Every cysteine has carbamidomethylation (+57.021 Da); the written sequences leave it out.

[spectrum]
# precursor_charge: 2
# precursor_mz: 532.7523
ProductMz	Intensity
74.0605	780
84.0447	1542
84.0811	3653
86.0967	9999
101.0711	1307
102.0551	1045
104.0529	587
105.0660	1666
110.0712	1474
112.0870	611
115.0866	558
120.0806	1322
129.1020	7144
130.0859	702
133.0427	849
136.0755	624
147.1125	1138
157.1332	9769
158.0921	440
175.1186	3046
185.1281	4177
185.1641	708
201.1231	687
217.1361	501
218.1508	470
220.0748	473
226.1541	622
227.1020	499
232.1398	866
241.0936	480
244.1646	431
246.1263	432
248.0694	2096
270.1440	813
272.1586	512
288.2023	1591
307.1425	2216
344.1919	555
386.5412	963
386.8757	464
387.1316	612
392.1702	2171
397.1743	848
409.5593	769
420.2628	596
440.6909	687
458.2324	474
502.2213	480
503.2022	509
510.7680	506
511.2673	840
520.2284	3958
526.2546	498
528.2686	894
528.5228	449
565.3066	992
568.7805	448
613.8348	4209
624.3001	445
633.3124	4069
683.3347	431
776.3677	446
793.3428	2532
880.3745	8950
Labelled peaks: 175.12 y1; 232.14 y2; 392.17 y3; 520.23 y4; 633.31 y5; 793.34 y6; 397.17 y6 2+; 880.37 y7; 440.69 y7 2+; 185.13 b2; 272.16 b3; 158.09 y1-NH3; 502.22 y4-H2O; 503.20 y4-NH3; 157.13 a2; 244.16 a3; 201.12 int LS; 220.07 int SC-CO; 248.07 int SC; 84.04 imm Q-NH3; 86.10 imm L/I; 101.07 imm Q; 112.09 imm R-NH3; 133.04 imm C(cam)
Best hit: ALSCLQCGR 99%
PTMs: only the fixed ones | Calculated monoisotopic mass: 1063.4903 Da | Precursor mass error: -0.2 ppm | Matched intensity: 58% | Observed mass: 1063.490 Da | Order not fixed by the main ion series: A1-L2

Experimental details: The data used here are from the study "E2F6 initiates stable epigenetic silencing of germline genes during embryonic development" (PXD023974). This one is from Mus musculus. Recorded for this sample: strain: E14TG2a embryonic stem cells; material: nuclear extract; genotype: 3xHA-E2F6 expressing; treatment: anti-HA immunoprecipitation. Measured on Q Exactive Plus.